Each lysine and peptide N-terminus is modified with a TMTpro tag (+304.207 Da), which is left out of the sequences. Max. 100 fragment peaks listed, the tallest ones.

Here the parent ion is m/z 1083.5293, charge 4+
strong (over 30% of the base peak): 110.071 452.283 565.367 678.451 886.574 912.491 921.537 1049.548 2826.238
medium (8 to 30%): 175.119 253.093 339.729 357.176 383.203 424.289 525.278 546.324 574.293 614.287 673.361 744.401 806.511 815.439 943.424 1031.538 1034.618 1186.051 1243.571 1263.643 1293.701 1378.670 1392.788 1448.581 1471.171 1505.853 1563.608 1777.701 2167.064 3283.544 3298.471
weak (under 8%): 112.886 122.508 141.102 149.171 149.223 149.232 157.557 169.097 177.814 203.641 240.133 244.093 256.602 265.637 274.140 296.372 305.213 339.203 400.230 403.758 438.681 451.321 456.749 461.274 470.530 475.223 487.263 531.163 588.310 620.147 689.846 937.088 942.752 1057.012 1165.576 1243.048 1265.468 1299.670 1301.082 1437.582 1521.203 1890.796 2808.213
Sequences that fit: {"FILQDLGSDVIPEDDEERGELYDDVDHPAAVSSPQR": "99%"}
Elemental formula: C181[13C]7H289N47[15N]2O68; Theoretical neutral mass: 4330.0838 Da; Error: +1.0 ppm; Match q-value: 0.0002; Protein: Src kinase-associated phosphoprotein 2 (Skap2, Q3UND0); Protein's organism: Mus musculus; Neutral mass: 4330.088 Da
Explained peaks: {"H immonium": 110.071, "int PA-28": 141.102, "int PA": 169.097, "y1": 175.119, "int PAA": 240.133, "int QD": 244.093, "int DH": 253.093, "int VSS": 274.140, "whole tag": 305.213, "int PAAV": 339.203, "int LQD": 357.176, "y3-17": 383.203, "y3": 400.230, "a1": 424.289, "b1": 452.283, "y9^2": 456.749, "y4": 487.263, "y10^2": 525.278, "b2": 565.367, "y5": 574.293, "y6": 673.361, "b3": 678.451, "y13^2": 689.846, "y7": 744.401, "b4": 806.511, "y8": 815.439, "y9": 912.491, "b5": 921.537, "y25^3": 942.752, "y10-18": 1031.538, "b6": 1034.618, "y10": 1049.548, "y12": 1263.643, "b9": 1293.701, "y13": 1378.670, "b11": 1505.853, "y25-18": 2808.213, "y25": 2826.238}

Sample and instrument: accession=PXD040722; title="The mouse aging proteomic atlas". Species: Mus musculus. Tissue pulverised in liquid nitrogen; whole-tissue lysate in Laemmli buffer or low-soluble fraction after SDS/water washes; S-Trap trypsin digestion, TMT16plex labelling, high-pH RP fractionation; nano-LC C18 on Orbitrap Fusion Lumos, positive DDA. Recorded for this sample: strain: C57BL/6J; genotype: wild type; mixed in run: ages 6, 15, 24 and 30 months. Protein digestion was performed with trypsin. The mass spectrometer was Orbitrap Fusion Lumos.